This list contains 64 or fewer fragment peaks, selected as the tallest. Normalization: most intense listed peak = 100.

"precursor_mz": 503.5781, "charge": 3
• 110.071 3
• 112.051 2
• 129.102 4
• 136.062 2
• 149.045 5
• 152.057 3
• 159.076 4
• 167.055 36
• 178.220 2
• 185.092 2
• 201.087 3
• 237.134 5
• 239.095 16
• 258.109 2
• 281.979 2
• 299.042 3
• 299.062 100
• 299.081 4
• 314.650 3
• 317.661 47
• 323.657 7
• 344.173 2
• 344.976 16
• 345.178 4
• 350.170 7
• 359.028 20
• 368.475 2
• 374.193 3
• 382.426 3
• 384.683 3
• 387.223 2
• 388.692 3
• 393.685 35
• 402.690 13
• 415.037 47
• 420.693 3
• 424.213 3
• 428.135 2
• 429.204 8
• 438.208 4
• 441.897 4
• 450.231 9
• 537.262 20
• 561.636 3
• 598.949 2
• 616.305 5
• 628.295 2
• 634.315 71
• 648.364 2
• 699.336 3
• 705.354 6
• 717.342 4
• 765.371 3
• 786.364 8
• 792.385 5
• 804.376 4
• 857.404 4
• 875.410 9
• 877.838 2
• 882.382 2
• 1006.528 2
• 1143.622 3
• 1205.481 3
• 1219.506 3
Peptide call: VHHQGSASAPSTSRS
P(correct): 99%
PTMs: none; Molecular formula: C60H97N23O23; Monoisotopic mass: 1507.7128 Da; Explained intensity: 48%; Bond coverage: 8 of 14; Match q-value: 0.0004; Organism: Homo sapiens; Observed mass: 1507.712 Da
Peak assignments: y6 = 634.315, y6++ = 317.661, b8-H2O++ = 393.685, y5 = 537.262, b8++ = 402.690, y4 = 450.231, b9 = 875.410, b8-H2O = 786.364, b9-H2O++ = 429.204, b7-H2O++ = 350.170, b6++ = 323.657, y7 = 705.354, y6-H2O = 616.305, y8 = 792.385, b2 = 237.134, b9++ = 438.208, b9-H2O = 857.404, int(SA) = 159.076, b8 = 804.376, b7 = 717.342, b3 = 374.193, b6-H2O++ = 314.650, b7-H2O = 699.336, imm H = 110.071, b6-H2O = 628.295, int(PS) = 185.092, y7-H2O++ = 344.173

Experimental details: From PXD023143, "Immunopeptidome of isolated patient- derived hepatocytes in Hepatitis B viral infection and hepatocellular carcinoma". Material from Homo sapiens was analysed. Recorded for this sample: extract: HLA-I bound peptides (immunoprecipitation). Protease: none. Acquired on Orbitrap Fusion Lumos with HCD.